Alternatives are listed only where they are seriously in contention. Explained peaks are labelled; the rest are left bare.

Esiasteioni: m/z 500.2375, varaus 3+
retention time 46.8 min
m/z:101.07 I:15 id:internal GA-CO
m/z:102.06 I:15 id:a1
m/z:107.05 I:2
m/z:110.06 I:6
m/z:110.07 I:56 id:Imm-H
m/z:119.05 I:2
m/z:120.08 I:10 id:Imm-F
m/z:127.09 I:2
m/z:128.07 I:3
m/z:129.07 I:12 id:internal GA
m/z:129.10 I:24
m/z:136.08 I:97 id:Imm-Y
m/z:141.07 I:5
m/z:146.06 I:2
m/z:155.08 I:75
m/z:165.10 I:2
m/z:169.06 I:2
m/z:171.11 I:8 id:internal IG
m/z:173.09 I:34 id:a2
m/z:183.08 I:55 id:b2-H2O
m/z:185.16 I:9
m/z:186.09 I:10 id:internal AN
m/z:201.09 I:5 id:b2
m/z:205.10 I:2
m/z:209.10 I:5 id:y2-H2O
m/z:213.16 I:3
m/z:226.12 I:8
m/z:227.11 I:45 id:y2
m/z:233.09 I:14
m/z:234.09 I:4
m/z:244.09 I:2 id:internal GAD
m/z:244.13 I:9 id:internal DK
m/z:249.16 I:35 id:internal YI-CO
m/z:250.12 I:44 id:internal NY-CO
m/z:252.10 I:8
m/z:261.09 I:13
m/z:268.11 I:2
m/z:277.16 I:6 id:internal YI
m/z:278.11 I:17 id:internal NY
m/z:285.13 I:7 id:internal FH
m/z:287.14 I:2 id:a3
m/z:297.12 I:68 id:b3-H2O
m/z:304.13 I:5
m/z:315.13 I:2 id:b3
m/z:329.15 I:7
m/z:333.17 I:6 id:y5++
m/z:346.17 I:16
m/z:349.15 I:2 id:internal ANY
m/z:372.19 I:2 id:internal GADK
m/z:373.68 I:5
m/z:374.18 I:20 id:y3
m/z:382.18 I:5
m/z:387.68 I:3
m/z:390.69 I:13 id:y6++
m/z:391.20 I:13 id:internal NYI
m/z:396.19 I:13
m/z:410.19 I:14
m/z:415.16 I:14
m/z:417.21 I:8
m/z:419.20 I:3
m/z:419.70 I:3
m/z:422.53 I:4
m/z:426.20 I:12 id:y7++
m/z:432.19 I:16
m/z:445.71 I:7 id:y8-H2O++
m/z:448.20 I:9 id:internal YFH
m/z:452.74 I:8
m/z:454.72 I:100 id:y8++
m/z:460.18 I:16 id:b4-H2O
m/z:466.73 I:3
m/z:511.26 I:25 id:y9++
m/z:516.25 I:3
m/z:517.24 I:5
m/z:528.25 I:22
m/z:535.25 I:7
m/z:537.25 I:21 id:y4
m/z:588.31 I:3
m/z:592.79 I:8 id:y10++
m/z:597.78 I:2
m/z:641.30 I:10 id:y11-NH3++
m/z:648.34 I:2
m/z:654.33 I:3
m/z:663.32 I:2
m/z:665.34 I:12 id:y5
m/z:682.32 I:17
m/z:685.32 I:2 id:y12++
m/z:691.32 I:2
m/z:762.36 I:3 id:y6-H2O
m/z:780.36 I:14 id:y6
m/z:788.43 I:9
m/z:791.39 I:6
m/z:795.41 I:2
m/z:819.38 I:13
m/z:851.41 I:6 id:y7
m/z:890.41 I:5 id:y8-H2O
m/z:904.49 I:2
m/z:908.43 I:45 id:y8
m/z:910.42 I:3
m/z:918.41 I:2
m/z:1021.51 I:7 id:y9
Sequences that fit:
1) EANYIGADKYFHA [confident]
Modified residues: none
Elemental formula: C69H95N17O21
Theoretical neutral mass: 1497.6888 Da
Cleavages seen: 11 of 12
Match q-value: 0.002

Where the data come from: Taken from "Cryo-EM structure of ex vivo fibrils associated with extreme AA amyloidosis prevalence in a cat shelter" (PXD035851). Organism: Felis catus. Recorded for this sample: strain: domestic short hair; material: kidney; health: AA amyloidosis with renal failure; setting: animal shelter. Digested with trypsin. The measurements used Q Exactive as the mass spectrometer and HCD for fragmentation.